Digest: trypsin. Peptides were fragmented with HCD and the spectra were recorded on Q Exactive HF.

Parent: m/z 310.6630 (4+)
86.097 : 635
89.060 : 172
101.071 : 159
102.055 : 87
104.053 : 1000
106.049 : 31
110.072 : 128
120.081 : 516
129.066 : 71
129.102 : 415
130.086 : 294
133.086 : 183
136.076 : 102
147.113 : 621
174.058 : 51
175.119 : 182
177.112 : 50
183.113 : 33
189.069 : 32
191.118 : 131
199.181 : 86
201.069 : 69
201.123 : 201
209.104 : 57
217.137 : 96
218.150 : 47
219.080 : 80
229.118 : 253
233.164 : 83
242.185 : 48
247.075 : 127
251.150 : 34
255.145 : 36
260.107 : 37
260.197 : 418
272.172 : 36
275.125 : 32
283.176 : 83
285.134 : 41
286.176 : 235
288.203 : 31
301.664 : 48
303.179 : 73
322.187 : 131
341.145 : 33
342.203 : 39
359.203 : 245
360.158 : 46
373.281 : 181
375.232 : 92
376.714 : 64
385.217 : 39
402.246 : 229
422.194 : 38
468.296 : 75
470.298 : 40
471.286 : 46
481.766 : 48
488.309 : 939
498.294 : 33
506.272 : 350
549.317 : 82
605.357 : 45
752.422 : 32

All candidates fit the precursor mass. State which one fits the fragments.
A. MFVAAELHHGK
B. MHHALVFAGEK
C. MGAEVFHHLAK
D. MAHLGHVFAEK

It is C, MGAEVFHHLAK. In terms of matched b and y ions, the counts are 1 for A, 1 for B, 9 for C and 1 for D.

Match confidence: secure
Assignments: y_1 = 147.11, y_2 = 218.15, y_4 = 468.30, y_5 = 605.36, y_5(2+) = 303.18, y_6 = 752.42, y_6(2+) = 376.71, b_2 = 189.07, b_3 = 260.11, y_1-H2O = 129.10, y_1-NH3 = 130.09, y_2-NH3 = 201.12, y_8-H2O(2+) = 481.77, int(HLA) = 322.19, int(FHH) = 422.19, L/I immonium = 86.10, E immonium = 102.06, M immonium = 104.05, H immonium = 110.07, F immonium = 120.08